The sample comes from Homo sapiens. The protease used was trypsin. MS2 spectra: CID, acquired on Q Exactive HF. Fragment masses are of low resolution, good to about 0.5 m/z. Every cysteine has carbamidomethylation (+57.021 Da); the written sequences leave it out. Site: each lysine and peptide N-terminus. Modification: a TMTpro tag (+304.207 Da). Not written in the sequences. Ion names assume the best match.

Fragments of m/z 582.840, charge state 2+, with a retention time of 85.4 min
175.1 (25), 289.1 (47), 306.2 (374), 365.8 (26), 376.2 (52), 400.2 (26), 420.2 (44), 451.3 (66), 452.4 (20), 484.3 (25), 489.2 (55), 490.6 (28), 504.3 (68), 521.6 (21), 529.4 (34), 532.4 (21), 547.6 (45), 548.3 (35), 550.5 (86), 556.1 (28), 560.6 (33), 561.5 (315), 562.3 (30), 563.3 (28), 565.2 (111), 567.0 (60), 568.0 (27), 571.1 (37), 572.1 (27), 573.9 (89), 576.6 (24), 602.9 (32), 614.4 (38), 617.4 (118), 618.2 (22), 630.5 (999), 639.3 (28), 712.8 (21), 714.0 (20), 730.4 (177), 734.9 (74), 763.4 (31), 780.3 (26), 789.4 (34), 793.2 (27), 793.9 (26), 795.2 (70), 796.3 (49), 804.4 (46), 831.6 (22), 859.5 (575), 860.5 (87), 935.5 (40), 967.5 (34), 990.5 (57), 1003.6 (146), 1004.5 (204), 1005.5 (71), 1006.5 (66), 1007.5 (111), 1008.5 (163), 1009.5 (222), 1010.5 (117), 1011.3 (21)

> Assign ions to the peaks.
175.1  y1
289.1  y2-17
306.2  y2
376.2  b1
504.3  b2
548.3  y4
573.9  p-18^2+
617.4  b3
618.2  b3 iso1
730.4  b4
789.4  y6
859.5  b5
860.5  b5 iso1
990.5  b6

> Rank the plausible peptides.
AQILEMR
Est. probability: 0.95